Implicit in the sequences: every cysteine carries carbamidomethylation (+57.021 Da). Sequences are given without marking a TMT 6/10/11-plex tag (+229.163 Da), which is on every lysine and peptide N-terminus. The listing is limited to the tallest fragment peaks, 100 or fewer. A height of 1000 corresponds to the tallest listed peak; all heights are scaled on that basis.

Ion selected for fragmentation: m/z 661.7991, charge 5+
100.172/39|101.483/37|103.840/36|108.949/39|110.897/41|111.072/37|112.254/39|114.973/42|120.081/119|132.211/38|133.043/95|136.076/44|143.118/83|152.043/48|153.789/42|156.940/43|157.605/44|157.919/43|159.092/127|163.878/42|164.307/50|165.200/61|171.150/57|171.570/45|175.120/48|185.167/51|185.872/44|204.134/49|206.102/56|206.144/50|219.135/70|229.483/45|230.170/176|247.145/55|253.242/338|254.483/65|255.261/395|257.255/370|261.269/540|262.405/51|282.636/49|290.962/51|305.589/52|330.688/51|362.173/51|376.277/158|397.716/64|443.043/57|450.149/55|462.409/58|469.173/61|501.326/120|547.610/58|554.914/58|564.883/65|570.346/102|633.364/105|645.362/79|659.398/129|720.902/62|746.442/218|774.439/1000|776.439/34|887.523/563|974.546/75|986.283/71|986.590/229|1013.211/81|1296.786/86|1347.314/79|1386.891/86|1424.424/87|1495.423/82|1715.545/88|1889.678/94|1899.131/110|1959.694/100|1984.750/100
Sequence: GLTCLLVVGIEDPVRPEVPNAIKK
Est. probability: 90%
Theoretical neutral mass: 3303.9561 Da | Precursor mass error: +0.9 ppm | Backbone bonds with an ion: 6 of 23 | Species: Mytilus galloprovincialis | Order not shown by the fragments: G1-T3, C4-L5, V8-V18, P19-K23
Fragment annotation: Imm-C(cam) = 133.043; tag ion = 230.170; y1 = 376.277; b3 = 501.326; y6²⁺ = 564.883; a5 = 746.442; b5 = 774.439; b6 = 887.523; b7 = 986.590

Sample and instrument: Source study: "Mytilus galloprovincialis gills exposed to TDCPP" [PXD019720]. Species of origin: Mytilus galloprovincialis. Sample conditions: run type: fraction series; material: gills; mixed conditions: control, solvent control (acetone) and TDCPP 10 µg/L at 7 and 28 days; extract: high pH reversed-phase peptide fraction; fraction: fraction 7. The peptides come from proteins digested with trypsin. Acquired on LTQ Orbitrap Elite.